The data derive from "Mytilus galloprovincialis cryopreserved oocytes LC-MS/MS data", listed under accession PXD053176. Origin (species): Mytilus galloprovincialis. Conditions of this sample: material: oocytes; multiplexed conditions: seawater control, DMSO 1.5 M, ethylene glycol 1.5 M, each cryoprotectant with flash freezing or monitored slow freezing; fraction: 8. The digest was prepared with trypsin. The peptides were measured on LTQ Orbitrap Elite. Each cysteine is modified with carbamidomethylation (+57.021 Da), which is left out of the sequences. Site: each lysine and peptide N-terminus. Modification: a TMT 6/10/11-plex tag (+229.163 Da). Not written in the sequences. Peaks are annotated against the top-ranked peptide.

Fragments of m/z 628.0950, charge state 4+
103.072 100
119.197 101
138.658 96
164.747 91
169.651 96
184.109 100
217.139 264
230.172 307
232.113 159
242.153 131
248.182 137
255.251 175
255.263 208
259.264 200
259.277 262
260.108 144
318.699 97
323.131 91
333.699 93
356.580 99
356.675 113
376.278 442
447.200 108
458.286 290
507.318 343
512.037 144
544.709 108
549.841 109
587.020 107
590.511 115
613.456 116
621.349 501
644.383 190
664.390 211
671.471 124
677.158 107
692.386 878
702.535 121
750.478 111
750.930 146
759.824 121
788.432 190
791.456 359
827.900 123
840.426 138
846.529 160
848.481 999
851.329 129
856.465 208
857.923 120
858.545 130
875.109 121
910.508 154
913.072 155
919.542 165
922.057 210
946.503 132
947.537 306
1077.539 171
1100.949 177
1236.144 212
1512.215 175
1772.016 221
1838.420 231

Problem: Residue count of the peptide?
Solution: Length: 19 residues.

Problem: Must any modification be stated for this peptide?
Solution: Negative.

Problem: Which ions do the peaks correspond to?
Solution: y1 +K = 376.278, y2 +M = 507.318, y3 +H = 644.383, y5 +GS = 788.432, y7 +GT = 946.503, y8 +M = 1077.539, b2 +DL = 458.286, b3 +Y = 621.349, b4 +A = 692.386, b5 +V = 791.456, b6 +G = 848.481, b7 +V = 947.537, a4 = 664.390, whole tag = 230.172

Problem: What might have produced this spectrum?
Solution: DLYAVGVLQMIMGTGSHMK [99%]

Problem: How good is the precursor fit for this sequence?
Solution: The deviation from the calculated m/z of 628.0900 is +8.0 ppm.

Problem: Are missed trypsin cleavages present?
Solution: No.

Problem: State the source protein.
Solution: Peptidase M16 C-terminal domain-containing protein (MGAL_10B032439, A0A8B6GFW3), residues 111 to 129.

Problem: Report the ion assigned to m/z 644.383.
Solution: m/z 644.383 is identified as y3, representing the last 3 residues (HMK), charge 1+.